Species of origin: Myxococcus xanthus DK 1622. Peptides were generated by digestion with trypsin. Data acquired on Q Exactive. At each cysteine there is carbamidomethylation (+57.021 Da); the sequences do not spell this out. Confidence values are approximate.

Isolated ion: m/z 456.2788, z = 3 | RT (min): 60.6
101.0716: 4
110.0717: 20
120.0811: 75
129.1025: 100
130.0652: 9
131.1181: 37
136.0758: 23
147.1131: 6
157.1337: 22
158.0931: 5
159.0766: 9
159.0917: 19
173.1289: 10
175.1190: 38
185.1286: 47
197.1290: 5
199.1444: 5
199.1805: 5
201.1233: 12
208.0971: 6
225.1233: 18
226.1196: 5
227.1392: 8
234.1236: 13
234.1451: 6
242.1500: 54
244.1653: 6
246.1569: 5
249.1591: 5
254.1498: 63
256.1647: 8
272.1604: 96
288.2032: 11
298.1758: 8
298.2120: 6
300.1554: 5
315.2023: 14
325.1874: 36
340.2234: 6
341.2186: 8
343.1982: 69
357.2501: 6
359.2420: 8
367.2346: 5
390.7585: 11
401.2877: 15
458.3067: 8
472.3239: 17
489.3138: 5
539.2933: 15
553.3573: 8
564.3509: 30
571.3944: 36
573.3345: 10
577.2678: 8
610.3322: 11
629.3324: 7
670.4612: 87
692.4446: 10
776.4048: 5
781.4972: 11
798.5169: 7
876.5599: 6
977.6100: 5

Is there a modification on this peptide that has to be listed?
Modifications to report: none.

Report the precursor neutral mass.
It comes to 1365.815 Da, via (m/z − 1.00728) × 3.

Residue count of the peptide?
11 amino acid residues.

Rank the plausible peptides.
1. NFKTALKYILR - 0.99

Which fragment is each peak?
{"120.0811": "imm. F", "136.0758": "imm. Y", "158.0931": "y1-NH3", "175.1190": "y1", "234.1236": "a2", "288.2032": "y2", "401.2877": "y3", "489.3138": "y8^2+", "553.3573": "y9^2+", "564.3509": "y4", "692.4446": "y5", "876.5599": "y7", "977.6100": "y8"}
Probably mixed in: LQVVLLAR/2 at m/z 456.31, with b2 242.1500, y2 246.1569, b3 341.2186, y3 359.2420, y4 472.3239, y5 571.3944, y6 670.4612, y7 798.5169